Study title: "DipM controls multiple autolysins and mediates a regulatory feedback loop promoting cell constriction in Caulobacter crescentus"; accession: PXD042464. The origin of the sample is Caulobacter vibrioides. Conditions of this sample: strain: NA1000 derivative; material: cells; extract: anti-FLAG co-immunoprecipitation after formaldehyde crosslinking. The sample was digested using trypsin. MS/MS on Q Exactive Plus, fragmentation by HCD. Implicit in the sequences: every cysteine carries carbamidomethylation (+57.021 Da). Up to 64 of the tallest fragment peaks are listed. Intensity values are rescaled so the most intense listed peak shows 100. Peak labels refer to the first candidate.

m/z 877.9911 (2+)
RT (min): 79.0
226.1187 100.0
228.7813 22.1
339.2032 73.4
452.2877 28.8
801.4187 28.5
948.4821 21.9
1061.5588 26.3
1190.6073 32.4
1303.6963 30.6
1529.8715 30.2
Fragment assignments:
| m/z | ion |
|---|---|
| 226.1187 | b2 |
| 339.2032 | b3 |
| 452.2877 | b4 |
| 801.4187 | y7 |
| 948.4821 | y8 |
| 1061.5588 | y9 |
| 1190.6073 | y10 |
| 1303.6963 | y11 |
| 1529.8715 | y13 |
Match: PQLLLELFSEEIPAR 99%
Mods: none
Theoretical neutral mass: 1753.9614 Da
Precursor mass error: +3.5 ppm
Matched intensity: 94%
Backbone bonds with an ion: 7 of 14
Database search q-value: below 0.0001
Species: Caulobacter vibrioides
Observed mass: 1753.968 Da
Order not shown by the fragments: P1-Q2, S9-R15